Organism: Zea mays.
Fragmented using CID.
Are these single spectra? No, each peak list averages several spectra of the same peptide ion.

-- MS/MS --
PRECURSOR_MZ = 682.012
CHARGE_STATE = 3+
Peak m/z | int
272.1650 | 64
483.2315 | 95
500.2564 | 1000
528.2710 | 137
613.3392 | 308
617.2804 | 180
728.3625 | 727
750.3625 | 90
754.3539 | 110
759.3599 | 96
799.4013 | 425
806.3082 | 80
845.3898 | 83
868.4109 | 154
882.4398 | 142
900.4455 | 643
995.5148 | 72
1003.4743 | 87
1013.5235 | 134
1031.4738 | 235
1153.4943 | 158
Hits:
1) LIDWPEGGYLTADLPMPR (0.99)
Chemical formula: C94H142N22O27S
Calculated mass: 2043.0135 Da
Intensity explained: 92%
Backbone bonds with an ion: 10 of 17
Order not shown by the fragments: L1-W4, P5-E6, P15-M16, P17-R18
Fragment assignments: 272.1650 [y2]; 483.2315 [y4-NH3]; 500.2564 [y4]; 528.2710 [b4]; 613.3392 [y5]; 617.2804 [int(PEGGYL)]; 728.3625 [y6]; 750.3625 [y14-NH3 2+]; 754.3539 [b6]; 799.4013 [y7]; 868.4109 [b8]; 882.4398 [y8-H2O]; 900.4455 [y8]; 995.5148 [y9-H2O]; 1003.4743 [a9]; 1013.5235 [y9]; 1031.4738 [b9]